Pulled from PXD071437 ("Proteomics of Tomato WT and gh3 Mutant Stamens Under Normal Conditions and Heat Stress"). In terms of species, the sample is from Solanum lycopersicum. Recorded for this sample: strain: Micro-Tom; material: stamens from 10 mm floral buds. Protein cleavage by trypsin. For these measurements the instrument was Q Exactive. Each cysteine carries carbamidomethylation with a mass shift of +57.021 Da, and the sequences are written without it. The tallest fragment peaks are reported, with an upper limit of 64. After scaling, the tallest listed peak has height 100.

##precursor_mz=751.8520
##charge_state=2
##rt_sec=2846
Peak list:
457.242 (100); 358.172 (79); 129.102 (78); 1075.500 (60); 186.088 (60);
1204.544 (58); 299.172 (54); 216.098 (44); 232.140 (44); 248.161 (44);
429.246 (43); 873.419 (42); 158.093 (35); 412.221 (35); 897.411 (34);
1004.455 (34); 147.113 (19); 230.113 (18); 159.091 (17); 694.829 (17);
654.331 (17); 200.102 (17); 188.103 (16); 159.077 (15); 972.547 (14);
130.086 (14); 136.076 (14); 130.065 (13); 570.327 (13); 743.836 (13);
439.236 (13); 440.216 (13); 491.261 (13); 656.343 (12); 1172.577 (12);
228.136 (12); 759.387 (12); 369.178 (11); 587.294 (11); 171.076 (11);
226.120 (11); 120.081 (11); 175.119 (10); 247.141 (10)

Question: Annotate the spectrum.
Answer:
175.12  y1
232.14  y2
759.39  y7
873.42  y8
1004.46  y9
1075.50  y10
1204.54  y11
694.83  y13 2+
186.09  b2
299.17  b3
158.09  a2

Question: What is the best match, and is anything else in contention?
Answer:
#1 NAIEAMNGQNLDGR (confidence 99%)

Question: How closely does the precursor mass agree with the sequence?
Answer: Theory gives m/z 751.8544; the error is then -3.3 ppm.